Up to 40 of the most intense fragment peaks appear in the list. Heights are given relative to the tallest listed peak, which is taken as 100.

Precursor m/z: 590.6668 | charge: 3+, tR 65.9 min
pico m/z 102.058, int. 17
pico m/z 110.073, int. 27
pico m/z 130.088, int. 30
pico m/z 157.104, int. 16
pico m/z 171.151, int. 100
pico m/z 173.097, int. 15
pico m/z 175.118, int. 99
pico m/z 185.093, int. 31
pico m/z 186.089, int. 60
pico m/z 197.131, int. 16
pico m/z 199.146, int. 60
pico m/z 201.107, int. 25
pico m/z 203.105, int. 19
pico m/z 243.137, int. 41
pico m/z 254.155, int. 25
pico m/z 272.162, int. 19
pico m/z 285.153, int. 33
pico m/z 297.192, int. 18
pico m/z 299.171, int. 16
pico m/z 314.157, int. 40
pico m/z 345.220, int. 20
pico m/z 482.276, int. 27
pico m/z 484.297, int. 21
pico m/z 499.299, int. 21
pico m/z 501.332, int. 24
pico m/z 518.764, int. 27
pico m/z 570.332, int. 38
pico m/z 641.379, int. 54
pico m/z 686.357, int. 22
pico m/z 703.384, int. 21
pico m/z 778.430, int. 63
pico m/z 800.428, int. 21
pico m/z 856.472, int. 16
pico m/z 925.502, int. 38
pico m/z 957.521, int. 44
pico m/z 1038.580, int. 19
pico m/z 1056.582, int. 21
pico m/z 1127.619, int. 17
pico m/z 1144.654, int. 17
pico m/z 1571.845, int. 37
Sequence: VVGQLEAVTAVSDAVRR
Match probability: 90%
Other candidates: none
Chemical formula: C75H132N24O25; Theoretical neutral mass: 1768.9795 Da; Precursor error: -0.6 ppm; Explained intensity: 42%; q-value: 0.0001; Source protein: Chaperone protein ClpB (clpB, P53532); Position in protein: 573-589; Organism: Corynebacterium glutamicum; Measured neutral mass: 1768.979 Da
Annotated peaks:
- a2, 171.151
- y1, 175.118
- b2, 199.146
- AVT internal, 272.162
- GQL internal, 299.171
- y4-NH3, 484.297
- y4, 501.332
- y6-NH3, 686.357
- y6, 703.384
- y8-NH3, 856.472
- y9-NH3, 957.521
- y10-NH3, 1056.582
- y11-NH3, 1127.619
- y11, 1144.654
- y15, 1571.845
Probable second peptide in the scan: TTEVATELFHAAPGGIR/3 at m/z 590.64, with b2 203.105, y5 499.299, y7 641.379, y8 778.430, y9 925.502

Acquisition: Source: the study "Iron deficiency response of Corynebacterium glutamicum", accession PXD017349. The sample comes from Corynebacterium glutamicum ATCC 13032. Experimental condition: strain: ATCC 13032; genotype: wild type; material: cells; medium: glucose minimal medium; time: late exponential phase; treatment: regular iron; dose: 36 µM iron. Proteins were proteolysed with trypsin. Spectra from TripleTOF 6600.